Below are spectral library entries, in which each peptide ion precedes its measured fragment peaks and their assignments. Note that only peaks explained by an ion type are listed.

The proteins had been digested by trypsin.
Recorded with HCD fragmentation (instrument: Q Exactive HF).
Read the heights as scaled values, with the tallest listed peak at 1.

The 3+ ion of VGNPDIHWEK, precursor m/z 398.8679
129.102  0.65 [a2]
130.086  0.20 [y1-NH3]
147.113  0.31 [y1]
157.096  0.20 [b2]
159.092  0.07 [immonium W]
258.145  0.11 [y2-H2O]
276.156  0.08 [y2]
300.150  0.09 [y4 2+]
326.172  0.07 [internal-PDI]
356.692  0.09 [y5 2+]
366.177  0.09 [internal-DIH]
414.209  0.23 [y6 2+]
453.726  0.13 [y7-H2O 2+]
462.235  0.31 [y3]
462.732  1.00 [y7 2+]
539.751  0.09 [y9-NH3 2+]
599.295  0.29 [y4]
649.312  0.13 [internal-PDIHW]
712.369  0.21 [y5]
778.351  0.15 [internal-PDIHWE]
827.404  0.29 [y6]
924.455  0.43 [y7]
Confidence in the match: 99%

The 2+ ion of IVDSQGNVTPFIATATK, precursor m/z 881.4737
129.102  0.08 [y1-H2O]
147.113  0.09 [y1]
175.071  0.04 [internal-DS-CO]
185.165  0.72 [a2]
203.066  0.13 [internal-DS]
213.159  0.41 [b2]
215.102  0.06 [internal-VD]
216.098  0.11 [internal-SQ]
245.128  0.07 [internal-PF]
248.160  0.13 [y2]
302.134  0.04 [internal-VDS]
313.114  0.10 [internal-DSQ-H2O]
319.198  0.11 [y3]
328.187  0.26 [b3]
331.124  0.09 [internal-DSQ]
358.213  0.08 [internal-PFI]
388.146  0.07 [internal-DSQG]
397.209  0.04 [b4-H2O]
415.219  0.09 [b4]
420.245  0.24 [y4]
429.249  0.07 [internal-PFIA]
430.192  0.04 [internal-VDSQ]
491.282  0.38 [y5]
525.268  0.04 [b5-H2O]
530.297  0.09 [internal-PFIAT]
543.276  0.06 [b5]
600.298  0.05 [b6]
604.366  0.15 [y6]
697.318  0.06 [b7-NH3]
714.342  0.06 [b7]
751.440  0.04 [y7]
813.410  0.09 [b8]
830.477  0.07 [y8-H2O]
848.487  1.00 [y8]
897.438  0.04 [b9-NH3]
931.522  0.06 [y9-H2O]
949.534  0.80 [y9]
1048.602  0.26 [y10]
1162.646  0.17 [y11]
1202.648  0.07 [y12-NH3]
1219.668  0.59 [y12]
1330.701  0.08 [y13-NH3]
1347.724  0.08 [y13]
1434.759  0.08 [y14]
1532.771  0.06 [y15-NH3]
1549.782  0.15 [y15]
Confidence in the match: 99%

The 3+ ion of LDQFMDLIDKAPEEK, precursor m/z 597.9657
120.081  0.56 [immonium F]
129.102  0.56 [y1-H2O]
130.086  0.24 [y1-NH3]
147.113  0.37 [y1]
201.123  0.67 [a2]
227.103  0.11 [internal-PE]
229.118  0.49 [b2]
244.093  0.64 [internal-DQ]
244.128  0.11 [internal-DK]
247.074  0.18 [internal-MD]
258.146  0.30 [y2-H2O]
276.159  0.35 [y2]
356.145  0.13 [internal-PEE]
357.176  0.17 [b3]
360.158  0.15 [internal-MDL]
391.159  0.24 [internal-DQF]
394.142  0.27 [internal-FMD]
465.250  0.09 [y8 2+]
502.250  1.00 [y4]
521.792  0.16 [y9 2+]
573.288  0.47 [y5]
579.306  0.23 [y10 2+]
644.825  0.32 [y11 2+]
701.382  0.36 [y6]
718.360  0.33 [y12 2+]
750.310  0.09 [b6]
773.386  0.16 [y13-H2O 2+]
773.878  0.31 [y13-NH3 2+]
816.409  0.79 [y7]
839.905  0.24 [y14 2+]
929.492  0.46 [y8]
1042.577  0.22 [y9]
1157.604  0.42 [y10]
1288.644  0.24 [y11]
Confidence in the match: 99%

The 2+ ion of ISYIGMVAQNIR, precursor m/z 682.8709
136.076  1.00 [immonium Y]
171.112  0.03 [internal-IG]
173.128  0.07 [a2]
175.120  0.11 [y1]
183.112  0.04 [b2-H2O]
200.139  0.04 [internal-NI-CO]
201.123  0.10 [b2]
228.134  0.05 [internal-NI]
249.159  0.13 [internal-YI-CO]
277.154  0.03 [internal-YI]
288.202  0.03 [y2]
334.178  0.03 [internal-YIG]
346.176  0.23 [b3-H2O]
364.187  0.07 [b3]
530.308  0.06 [y4]
601.343  0.21 [y5]
665.335  0.04 [b6]
700.409  0.20 [y6]
831.453  0.14 [y7]
871.444  0.03 [y8-NH3]
888.472  0.93 [y8]
1001.555  0.25 [y9]
1164.623  0.09 [y10]
1251.649  0.10 [y11]
Confidence in the match: 99%

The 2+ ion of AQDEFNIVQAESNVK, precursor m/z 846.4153
120.081  0.35 [immonium F]
129.102  0.65 [y1-H2O]
130.086  0.15 [y1-NH3]
147.113  0.27 [y1]
183.076  0.27 [b2-NH3]
200.103  0.54 [b2]
315.130  0.29 [b3]
444.170  0.17 [b4]
447.256  0.32 [y4]
576.293  0.15 [y5]
647.337  0.42 [y6]
758.369  0.24 [y7-NH3]
775.396  0.46 [y7]
874.462  1.00 [y8]
987.549  0.28 [y9]
1084.553  0.27 [y10-NH3]
1101.593  0.44 [y10]
1248.660  0.29 [y11]
1492.725  0.28 [y13]
Confidence in the match: 99%

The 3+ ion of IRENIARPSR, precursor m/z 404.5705
175.119  0.32 [y1]
180.105  0.10 [y3 2+]
249.643  0.12 [y4-NH3 2+]
253.166  0.25 [b2-NH3]
262.151  0.06 [y2]
270.192  0.09 [b2]
293.673  0.09 [y5 2+]
341.193  0.06 [y3-H2O]
342.178  0.13 [y3-NH3]
350.217  0.06 [y6 2+]
359.204  0.80 [y3]
366.877  0.18 [y9 3+]
398.567  0.24 [p-H2O 3+]
398.724  0.06 [y7-NH3 2+]
398.895  0.76 [p-NH3 3+]
407.238  0.26 [y7 2+]
427.253  0.31 [b7 2+]
462.756  0.11 [y8-H2O 2+]
463.250  0.09 [y8-NH3 2+]
471.760  0.76 [y8 2+]
485.282  0.09 [a4]
496.249  0.05 [b4-NH3]
498.281  0.26 [y4-NH3]
513.279  0.79 [b4]
519.299  0.20 [b9 2+]
541.296  1.00 [y9-NH3 2+]
569.316  0.43 [y5-NH3]
598.364  0.18 [a5]
626.362  0.33 [b5]
697.393  0.15 [b6]
Confidence in the match: 99%